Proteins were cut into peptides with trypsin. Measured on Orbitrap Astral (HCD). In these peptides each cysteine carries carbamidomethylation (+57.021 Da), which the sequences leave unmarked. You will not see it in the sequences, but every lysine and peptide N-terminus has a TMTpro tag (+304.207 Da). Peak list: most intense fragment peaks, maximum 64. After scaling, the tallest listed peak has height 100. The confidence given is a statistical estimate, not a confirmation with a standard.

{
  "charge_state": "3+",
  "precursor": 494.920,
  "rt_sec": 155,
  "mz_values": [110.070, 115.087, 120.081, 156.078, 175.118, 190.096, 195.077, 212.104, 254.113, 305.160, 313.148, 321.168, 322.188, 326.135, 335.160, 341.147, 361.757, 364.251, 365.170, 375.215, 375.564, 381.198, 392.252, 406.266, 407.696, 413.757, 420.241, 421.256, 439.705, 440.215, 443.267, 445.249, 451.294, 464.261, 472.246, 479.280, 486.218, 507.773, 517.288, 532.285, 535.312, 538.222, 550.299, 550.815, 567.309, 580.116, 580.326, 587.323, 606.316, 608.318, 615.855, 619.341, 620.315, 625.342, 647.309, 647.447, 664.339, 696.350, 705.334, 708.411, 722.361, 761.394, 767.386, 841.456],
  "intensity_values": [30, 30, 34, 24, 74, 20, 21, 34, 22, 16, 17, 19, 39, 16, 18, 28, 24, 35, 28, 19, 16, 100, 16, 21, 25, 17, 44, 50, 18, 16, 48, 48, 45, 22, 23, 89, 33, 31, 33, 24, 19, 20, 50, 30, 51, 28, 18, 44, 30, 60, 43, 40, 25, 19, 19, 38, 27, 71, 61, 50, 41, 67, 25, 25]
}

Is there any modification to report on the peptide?
None to report.

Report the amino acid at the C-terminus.
Arginine, symbol R.

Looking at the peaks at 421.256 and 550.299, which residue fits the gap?
Gap 129.043: glutamate (E), residue mass 129.043.

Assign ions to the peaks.
381.198 y6++ | 479.280 b2 | 175.118 y1 | 761.394 y6 | 705.334 b4-NH3 | 608.318 b3 | 421.256 y3 | 550.299 y4 | 722.361 b4 | 322.188 y2 | 364.251 a1 | 120.081 immonium F | 341.147 int. ENP | 664.339 y5 | 532.285 y4-H2O | 647.309 y5-NH3 | 580.326 a3 | 392.252 b1 | 305.160 y2-NH3 | 440.215 int. PNEV

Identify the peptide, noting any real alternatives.
1. SSENPNEVFR, probability 0.99

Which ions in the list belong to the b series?
b1, b2, b3 and b4.

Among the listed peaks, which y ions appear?
y1, y2, y3, y4, y5 and y6.